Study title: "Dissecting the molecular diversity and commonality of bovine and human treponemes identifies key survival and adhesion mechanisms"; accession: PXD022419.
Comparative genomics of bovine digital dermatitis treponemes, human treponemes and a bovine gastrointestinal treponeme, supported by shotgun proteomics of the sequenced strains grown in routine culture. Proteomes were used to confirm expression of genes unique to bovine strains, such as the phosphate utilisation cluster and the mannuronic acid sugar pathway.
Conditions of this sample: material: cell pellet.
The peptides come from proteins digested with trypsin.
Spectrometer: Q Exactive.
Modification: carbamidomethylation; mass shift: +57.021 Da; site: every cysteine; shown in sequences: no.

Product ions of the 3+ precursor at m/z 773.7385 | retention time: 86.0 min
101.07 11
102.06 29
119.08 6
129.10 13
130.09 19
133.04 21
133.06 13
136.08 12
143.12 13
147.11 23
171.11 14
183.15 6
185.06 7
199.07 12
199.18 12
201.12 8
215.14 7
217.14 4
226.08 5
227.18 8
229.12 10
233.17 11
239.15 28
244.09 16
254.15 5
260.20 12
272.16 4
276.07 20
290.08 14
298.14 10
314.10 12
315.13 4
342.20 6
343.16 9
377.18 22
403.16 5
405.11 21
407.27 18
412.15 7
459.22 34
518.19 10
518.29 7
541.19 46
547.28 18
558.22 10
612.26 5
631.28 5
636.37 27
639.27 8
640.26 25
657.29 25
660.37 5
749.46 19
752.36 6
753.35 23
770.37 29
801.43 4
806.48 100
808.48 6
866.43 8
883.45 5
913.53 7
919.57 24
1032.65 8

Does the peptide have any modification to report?
Nope.

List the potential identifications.
QGENEVLIDCELIGITQFIK - high

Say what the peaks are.
806.48 y7 | 541.19 b5-NH3 | 770.37 b7 | 102.06 imm E | 636.37 y5 | 657.29 b6 | 640.26 b6-NH3 | 919.57 y8 | 147.11 y1 | 753.35 b7-NH3 | 377.18 int. TQF | 405.11 int. DCE | 133.04 imm C(cam) | 276.07 int. DC | 130.09 y1-NH3 | 749.46 y6 | 407.27 y3 | 244.09 int. EN | 171.11 int. IG | 290.08 int. CE | 129.10 y1-H2O | 143.12 int. IG-CO | 260.20 y2 | 199.18 int. LI-CO | 101.07 a1 | 518.19 int. IDCE | 229.12 int. EV | 558.22 b5 | 343.16 int. NEV | 866.43 b8-NH3 | 1032.65 y9 | 639.27 b6-H2O | 227.18 int. LI | 201.12 int. EV-CO | 412.15 b4-NH3 | 518.29 y4-NH3 | 215.14 int. IT | 752.36 b7-H2O | 342.20 int. EVL | 254.15 int. GIT-H2O | 403.16 int. CEL | 226.08 int. EN-H2O | 883.45 b8 | 272.16 int. GIT | 315.13 b3

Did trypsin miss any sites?
Count: 0.